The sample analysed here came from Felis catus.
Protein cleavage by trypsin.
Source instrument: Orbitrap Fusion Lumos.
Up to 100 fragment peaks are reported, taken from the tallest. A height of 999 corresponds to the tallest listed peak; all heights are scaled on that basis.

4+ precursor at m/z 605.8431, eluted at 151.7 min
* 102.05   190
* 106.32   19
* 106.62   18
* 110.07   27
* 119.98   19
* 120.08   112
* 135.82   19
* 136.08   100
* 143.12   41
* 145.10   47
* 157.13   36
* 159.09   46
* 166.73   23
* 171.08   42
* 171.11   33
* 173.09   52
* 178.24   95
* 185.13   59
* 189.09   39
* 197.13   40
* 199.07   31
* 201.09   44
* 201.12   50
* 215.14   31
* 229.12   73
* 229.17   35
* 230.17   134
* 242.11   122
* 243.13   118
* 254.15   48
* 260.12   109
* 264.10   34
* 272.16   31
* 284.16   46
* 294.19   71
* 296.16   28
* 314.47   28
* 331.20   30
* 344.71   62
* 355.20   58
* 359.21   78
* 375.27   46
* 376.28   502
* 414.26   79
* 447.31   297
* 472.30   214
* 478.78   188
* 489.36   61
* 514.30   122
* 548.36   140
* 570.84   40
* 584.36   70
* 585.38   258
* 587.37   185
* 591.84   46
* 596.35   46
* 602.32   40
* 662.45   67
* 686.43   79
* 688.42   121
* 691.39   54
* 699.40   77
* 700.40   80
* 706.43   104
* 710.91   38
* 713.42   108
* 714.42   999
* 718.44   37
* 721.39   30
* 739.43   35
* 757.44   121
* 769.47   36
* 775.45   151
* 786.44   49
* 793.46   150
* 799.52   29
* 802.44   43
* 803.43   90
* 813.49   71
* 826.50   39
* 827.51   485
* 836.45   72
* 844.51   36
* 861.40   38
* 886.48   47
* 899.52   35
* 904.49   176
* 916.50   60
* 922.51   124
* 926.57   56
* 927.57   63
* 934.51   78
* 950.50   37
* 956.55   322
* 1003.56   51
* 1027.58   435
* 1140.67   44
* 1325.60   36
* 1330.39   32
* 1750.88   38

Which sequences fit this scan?
[+229.1629]-ELLELEALSTAVESTGTAK[+229.1629] - almost certain, 99%

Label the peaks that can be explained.
102.05 E immonium; 143.12 AV-CO internal; 145.10 TA-CO internal; 157.13 AL-CO internal; 171.08 ST-H2O internal; 171.11 AV internal; 173.09 TA internal; 185.13 AL internal; 189.09 ST internal; 201.09 EA internal; 201.12 LS internal; 215.14 LE-CO internal; 229.12 VE internal; 230.17 tag ion; 242.11 STA-H2O internal; 243.13 LE internal; 254.15 ALS-H2O internal; 260.12 STA internal; 272.16 ALS internal; 294.19 y_4-H2O²⁺; 344.71 y_5-H2O²⁺; 359.21 b_1; 376.28 y_1; 447.31 y_2; 472.30 b_2; 548.36 y_3; 585.38 b_3; 587.37 y_4-H2O; 686.43 a_4; 688.42 y_5-H2O; 706.43 y_5; 714.42 b_4; 775.45 y_6-H2O; 793.46 y_6; 827.51 b_5; 904.49 y_7-H2O; 922.51 y_7; 956.55 b_6; 1003.56 y_8-H2O; 1027.58 b_7; 1140.67 b_8